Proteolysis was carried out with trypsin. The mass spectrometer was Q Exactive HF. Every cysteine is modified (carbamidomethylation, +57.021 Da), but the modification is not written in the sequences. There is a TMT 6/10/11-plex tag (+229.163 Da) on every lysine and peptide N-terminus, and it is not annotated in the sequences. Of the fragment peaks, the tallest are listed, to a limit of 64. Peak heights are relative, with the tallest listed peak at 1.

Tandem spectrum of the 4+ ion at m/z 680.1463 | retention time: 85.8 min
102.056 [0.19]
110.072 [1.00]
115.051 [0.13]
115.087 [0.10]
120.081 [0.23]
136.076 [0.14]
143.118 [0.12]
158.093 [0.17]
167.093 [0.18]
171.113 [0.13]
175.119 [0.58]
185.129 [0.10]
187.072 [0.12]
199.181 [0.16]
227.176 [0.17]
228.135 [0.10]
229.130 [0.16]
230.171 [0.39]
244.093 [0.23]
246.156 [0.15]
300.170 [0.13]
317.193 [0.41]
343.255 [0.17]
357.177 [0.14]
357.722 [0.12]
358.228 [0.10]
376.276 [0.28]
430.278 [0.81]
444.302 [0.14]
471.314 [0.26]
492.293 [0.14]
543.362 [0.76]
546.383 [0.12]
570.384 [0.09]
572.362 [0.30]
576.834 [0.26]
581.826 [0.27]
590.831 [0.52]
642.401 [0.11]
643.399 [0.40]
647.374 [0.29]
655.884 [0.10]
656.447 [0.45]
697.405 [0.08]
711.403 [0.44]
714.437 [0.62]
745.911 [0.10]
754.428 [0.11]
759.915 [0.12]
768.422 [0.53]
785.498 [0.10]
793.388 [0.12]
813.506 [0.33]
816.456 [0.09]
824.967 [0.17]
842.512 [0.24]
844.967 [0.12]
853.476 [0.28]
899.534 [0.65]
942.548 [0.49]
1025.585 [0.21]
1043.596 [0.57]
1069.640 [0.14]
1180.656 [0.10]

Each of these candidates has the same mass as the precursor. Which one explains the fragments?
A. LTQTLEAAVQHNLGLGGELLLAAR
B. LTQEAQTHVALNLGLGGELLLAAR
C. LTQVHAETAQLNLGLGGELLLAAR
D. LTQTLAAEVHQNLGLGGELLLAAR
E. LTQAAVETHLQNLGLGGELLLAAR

The answer is LTQAAVETHLQNLGLGGELLLAAR, option E.

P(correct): 99%
Labelled peaks: 175.119 y1; 246.156 y2; 317.193 y3; 430.278 y4; 543.362 y5; 656.447 y6; 785.498 y7; 842.512 y8; 899.534 y9; 1069.640 y11; 343.255 b1; 444.302 b2; 572.362 b3; 643.399 b4; 714.437 b5; 813.506 b6; 942.548 b7; 1043.596 b8; 1180.656 b9; 590.831 b9++; 647.374 b10++; 711.403 b11++; 768.422 b12++; 824.967 b13++; 853.476 b14++; 158.093 y1-NH3; 229.130 y2-NH3; 300.170 y3-NH3; 697.405 b5-NH3; 1025.585 b8-H2O; 581.826 b9-H2O++; 759.915 b12-NH3++; 816.456 b13-NH3++; 844.967 b14-NH3++; 115.051 int GG; 143.118 int AV-CO; 171.113 int AV; 185.129 int LA; 187.072 int GE; 199.181 int LL-CO; 227.176 int LL; 228.135 int NL; 244.093 int GGE; 357.177 int LGGE; 102.056 immonium E; 110.072 immonium H; 230.171 cleaved tag